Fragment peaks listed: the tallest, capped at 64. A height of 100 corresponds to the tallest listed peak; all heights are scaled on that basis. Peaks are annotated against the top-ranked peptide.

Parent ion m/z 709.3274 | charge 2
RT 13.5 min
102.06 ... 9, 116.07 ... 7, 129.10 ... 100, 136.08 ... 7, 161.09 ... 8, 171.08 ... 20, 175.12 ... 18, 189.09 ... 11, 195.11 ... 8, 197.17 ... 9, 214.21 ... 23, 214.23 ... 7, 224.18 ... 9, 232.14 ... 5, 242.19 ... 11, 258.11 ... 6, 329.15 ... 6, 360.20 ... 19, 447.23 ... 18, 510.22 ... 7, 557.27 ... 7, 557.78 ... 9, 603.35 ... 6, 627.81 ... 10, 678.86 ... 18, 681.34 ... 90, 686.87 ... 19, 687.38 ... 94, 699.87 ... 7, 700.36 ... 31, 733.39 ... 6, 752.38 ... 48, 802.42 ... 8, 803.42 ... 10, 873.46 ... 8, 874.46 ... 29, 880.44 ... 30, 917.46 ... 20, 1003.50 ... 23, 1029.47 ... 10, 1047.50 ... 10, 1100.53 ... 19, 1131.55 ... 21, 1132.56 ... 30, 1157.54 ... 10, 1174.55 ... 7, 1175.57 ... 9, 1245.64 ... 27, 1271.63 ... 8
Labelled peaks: imm(E) (102.06) | imm(Y) (136.08) | a2 (161.09) | b2-H2O (171.08) | y1 (175.12) | b2 (189.09) | y3 (360.20) | y4 (447.23) | y6 (681.34) | y7 (752.38) | y8 (880.44) | y10 (1100.53)
Peptide call: STEGYQAPHSGQR
How sure: 99%
Elemental formula: C58H88N20O22; Mass error: +1.4 ppm; From protein: SRCR domain-containing protein (DPMN_026700, A0A9D4LT44); Organism: Dreissena polymorpha

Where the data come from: Source species: Dreissena polymorpha. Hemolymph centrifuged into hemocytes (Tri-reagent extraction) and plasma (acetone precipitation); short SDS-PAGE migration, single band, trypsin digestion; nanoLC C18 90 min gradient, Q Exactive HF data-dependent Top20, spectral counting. Enzymatic digestion was performed using trypsin. Measured on Q Exactive HF.